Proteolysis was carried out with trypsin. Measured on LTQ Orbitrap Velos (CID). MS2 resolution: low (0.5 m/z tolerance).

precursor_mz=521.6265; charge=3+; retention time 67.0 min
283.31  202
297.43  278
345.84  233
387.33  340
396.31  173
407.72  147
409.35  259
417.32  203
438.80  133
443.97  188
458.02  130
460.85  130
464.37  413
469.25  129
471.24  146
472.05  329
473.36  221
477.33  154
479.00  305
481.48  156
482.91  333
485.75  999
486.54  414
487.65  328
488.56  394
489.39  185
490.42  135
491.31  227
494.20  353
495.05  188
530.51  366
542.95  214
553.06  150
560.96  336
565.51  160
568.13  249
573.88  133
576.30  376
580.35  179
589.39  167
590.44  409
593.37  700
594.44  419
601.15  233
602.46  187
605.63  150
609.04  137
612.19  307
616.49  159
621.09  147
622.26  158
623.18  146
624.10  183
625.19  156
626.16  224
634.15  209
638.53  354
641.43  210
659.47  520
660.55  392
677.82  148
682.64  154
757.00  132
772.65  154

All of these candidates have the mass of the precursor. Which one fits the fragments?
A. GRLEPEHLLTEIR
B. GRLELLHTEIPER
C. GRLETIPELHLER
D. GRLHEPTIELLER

D, sequence GRLHEPTIELLER. Series b and y, matched ions: 5 for A, 2 for B, 2 for C and 11 for D.

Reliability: 98%
Annotation: 297.43 [b5++] | 345.84 [b6++] | 396.31 [b7++] | 417.32 [y3+] | 464.37 [b4+] | 485.75 [y8++] | 530.51 [y4+] | 573.88 [b10++] | 593.37 [b5+] | 659.47 [y5+] | 772.65 [y6+]